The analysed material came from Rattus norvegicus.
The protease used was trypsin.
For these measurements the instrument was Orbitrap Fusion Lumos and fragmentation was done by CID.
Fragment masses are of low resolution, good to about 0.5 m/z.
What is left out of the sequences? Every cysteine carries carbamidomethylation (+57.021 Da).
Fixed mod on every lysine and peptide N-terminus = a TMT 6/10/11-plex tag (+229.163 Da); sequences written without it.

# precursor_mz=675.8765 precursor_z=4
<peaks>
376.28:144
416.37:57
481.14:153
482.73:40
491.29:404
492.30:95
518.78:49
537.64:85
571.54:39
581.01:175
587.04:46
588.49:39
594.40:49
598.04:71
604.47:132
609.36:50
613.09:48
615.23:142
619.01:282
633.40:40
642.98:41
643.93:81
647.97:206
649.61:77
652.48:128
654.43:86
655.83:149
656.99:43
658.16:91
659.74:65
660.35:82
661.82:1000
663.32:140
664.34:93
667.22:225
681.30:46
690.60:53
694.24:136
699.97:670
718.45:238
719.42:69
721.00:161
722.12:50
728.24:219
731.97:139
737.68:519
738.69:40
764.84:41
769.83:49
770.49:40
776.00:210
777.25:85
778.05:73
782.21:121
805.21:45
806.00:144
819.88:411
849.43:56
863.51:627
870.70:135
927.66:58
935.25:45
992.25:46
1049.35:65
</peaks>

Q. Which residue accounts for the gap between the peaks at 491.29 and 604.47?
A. The separation is 113.18, consistent with leucine or isoleucine (L/I) at residue mass 113.08.

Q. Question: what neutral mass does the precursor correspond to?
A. Neutral mass = 4 × (m/z − 1.00728) = 2699.477 Da.

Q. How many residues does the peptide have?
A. 18 amino acid residues.

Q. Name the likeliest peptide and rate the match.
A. KFNQVLHDIGENEGGIDK (0.99)

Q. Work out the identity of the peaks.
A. y1 376.28, y2 491.29, y2 iso1 492.30, b11^3+ 581.01, y3 604.47, b13^3+ 661.82, b15^3+ 699.97, y5 718.45, y5 iso1 719.42, b8^2+ 721.00, b16^3+ 737.68, b17^3+ 776.00, b10^2+ 806.00, b11^2+ 870.70, b13^2+ 992.25